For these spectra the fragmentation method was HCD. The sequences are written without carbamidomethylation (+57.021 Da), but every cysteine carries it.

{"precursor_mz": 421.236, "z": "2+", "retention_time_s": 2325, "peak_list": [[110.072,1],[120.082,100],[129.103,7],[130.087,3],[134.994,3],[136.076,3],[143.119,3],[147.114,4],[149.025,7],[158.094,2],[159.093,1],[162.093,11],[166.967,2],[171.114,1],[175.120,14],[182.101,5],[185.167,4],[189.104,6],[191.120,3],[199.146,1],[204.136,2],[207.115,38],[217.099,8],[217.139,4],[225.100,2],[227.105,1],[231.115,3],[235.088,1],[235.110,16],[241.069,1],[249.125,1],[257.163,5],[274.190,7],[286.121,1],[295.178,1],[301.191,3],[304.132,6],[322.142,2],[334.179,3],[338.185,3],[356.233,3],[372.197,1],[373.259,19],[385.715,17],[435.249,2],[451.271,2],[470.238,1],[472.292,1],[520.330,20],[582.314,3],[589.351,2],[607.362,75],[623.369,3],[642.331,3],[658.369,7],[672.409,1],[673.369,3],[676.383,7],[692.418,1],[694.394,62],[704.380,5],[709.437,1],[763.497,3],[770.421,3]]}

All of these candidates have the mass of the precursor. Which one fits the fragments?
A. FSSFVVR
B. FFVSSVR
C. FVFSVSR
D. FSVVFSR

A, namely FSSFVVR.

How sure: 99%
Assignments: 120.08 is imm(F), 158.09 is y1-NH3+, 175.12 is y1+, 199.15 is int VV, 207.12 is a2+, 217.10 is b2-H2O+, 235.11 is b2+, 257.16 is y2-NH3+, 274.19 is y2+, 295.18 is y5-H2O++, 304.13 is b3-H2O+, 322.14 is b3+, 334.18 is int SFV, 356.23 is y3-NH3+, 373.26 is y3+, 520.33 is y4+, 589.35 is y5-H2O+, 607.36 is y5+, 676.38 is y6-H2O+, 694.39 is y6+